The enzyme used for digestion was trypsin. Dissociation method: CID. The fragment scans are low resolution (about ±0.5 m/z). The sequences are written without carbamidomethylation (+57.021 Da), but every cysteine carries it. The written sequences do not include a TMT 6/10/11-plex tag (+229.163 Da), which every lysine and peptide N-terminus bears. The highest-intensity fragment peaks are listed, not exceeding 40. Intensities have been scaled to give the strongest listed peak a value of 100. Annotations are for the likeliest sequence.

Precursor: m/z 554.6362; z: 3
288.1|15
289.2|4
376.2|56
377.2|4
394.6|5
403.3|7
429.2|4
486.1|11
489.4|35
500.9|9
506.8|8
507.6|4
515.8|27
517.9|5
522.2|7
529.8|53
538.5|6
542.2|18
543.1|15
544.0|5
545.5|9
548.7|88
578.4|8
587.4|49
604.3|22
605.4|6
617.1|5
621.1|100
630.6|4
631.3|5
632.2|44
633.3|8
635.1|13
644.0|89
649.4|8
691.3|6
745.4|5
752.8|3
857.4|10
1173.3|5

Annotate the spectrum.
376.2 (y1), 377.2 (y1 M+1), 403.3 (y5(2+)), 429.2 (b5(2+)), 486.1 (b6(2+)), 489.4 (y2), 506.8 (y7-H2O(2+)), 515.8 (y7(2+)), 529.8 (b7(2+)), 548.7 (parent-H2O(3+)), 578.4 (b8-H2O(2+)), 587.4 (b8(2+)), 604.3 (y3), 605.4 (y3 M+1), 632.2 (b3), 633.3 (b3 M+1), 635.1 (b9-H2O(2+) or b9-NH3(2+)), 644.0 (b9(2+)), 691.3 (y4), 857.4 (b5)

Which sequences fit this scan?
CELPQNSDIK - 99%